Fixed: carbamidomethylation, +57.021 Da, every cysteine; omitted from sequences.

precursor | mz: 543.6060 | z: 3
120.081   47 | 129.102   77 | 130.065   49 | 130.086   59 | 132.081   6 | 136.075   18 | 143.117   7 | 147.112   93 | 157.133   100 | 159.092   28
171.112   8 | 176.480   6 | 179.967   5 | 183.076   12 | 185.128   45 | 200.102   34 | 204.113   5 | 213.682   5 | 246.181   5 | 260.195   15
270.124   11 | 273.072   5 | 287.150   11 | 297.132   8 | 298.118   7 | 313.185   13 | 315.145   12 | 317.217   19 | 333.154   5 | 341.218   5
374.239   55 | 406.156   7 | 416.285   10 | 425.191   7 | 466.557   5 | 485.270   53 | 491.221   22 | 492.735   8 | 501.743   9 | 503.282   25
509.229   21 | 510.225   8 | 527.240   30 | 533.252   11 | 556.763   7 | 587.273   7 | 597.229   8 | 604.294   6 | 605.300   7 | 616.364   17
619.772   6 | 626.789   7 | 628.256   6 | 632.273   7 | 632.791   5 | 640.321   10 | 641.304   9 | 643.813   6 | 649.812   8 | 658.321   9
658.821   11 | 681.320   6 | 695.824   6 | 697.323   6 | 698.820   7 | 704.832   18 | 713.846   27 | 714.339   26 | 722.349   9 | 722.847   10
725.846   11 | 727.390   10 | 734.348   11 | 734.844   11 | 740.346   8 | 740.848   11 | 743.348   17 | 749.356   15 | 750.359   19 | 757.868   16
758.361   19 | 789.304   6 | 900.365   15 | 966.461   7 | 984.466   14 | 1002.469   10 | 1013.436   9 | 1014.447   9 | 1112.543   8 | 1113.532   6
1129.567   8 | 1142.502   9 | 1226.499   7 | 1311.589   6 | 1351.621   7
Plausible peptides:
1) IAQWQSFQLEGGLK + an aluminium ion in place of three protons (+23.958 Da) (site open) (0.90)
Annotation: 120.081 -> immonium F | 129.102 -> y1-H2O | 130.086 -> y1-NH3 | 143.117 -> int GL-CO | 147.112 -> y1 | 157.133 -> a2 | 159.092 -> immonium W | 171.112 -> int GL | 185.128 -> b2 | 200.102 -> int AQ | 260.195 -> y2 | 287.150 -> int QW-CO | 313.185 -> b3 | 315.145 -> int QW | 317.217 -> y3 | 374.239 -> y4 | 491.221 -> int QSFQ | 492.735 -> y9-H2O^2 | 501.743 -> y9^2 | 509.229 -> y5-H2O | 527.240 -> y5 | 556.763 -> y10-H2O^2 | 640.321 -> y6 | 649.812 -> y11-H2O^2 | 658.821 -> y11^2 | 697.323 -> b6-NH3 | 713.846 -> y12-H2O^2 | 714.339 -> y12-NH3^2 | 722.847 -> y12^2 | 749.356 -> y13-H2O^2 | 758.361 -> y13^2 | 984.466 -> y9-H2O | 1002.469 -> y9 | 1112.543 -> y10-H2O

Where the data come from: Sample species: Homo sapiens. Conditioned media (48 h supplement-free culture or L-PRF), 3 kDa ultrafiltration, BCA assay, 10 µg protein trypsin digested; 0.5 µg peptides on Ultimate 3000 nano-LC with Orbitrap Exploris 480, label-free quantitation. The sample: material: L-PRF conditioned medium; extract: conditioned medium, 3 kDa ultrafiltration. Protease: trypsin. MS2 fragmentation method: HCD.